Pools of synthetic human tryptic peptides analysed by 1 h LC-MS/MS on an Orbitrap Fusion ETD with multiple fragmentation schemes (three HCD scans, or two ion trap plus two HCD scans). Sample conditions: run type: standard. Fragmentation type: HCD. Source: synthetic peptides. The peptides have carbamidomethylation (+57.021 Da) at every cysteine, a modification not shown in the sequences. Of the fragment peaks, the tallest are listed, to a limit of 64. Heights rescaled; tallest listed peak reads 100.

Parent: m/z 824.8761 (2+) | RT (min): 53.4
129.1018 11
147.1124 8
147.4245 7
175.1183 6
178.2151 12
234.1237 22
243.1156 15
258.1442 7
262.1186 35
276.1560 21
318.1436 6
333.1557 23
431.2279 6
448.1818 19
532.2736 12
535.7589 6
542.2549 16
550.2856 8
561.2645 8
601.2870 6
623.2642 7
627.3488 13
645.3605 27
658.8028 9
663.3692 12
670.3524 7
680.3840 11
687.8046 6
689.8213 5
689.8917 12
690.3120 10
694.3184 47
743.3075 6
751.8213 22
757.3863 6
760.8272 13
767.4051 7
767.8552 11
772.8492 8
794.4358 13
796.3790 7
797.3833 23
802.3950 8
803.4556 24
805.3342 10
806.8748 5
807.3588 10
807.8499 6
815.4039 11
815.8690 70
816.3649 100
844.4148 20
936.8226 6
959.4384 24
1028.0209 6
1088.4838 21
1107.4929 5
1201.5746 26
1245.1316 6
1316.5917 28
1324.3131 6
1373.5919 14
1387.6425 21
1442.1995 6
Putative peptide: NFADLEDSSKHEEK, confident
PTMs: none
Molecular formula: C69H105N19O28
Theoretical neutral mass: 1647.7376 Da
Error: +0.0 ppm
Matched intensity: 65%
Order taken from the database: H11-E12
Fragment assignments: parent-NH3++ 816.3649, parent-H2O++ 815.8690, y12++ 694.3184, b2 262.1186, y11 1316.5917, y10 1201.5746, y8 959.4384, b3 333.1557, b13++ 751.8213, a2 234.1237, y12 1387.6425, y9 1088.4838, y2 276.1560, y7 844.4148, b4 448.1818, y4 542.2549, b12 1373.5919, y13++ 767.8552, y1-H2O 129.1018, b7 805.3342, b6 690.3120, y11++ 658.8028, y1 147.1124, b5 561.2645, y2-H2O 258.1442, y5 670.3524, b13-NH3++ 743.3075, y6 757.3863, y10++ 601.2870, b10 1107.4929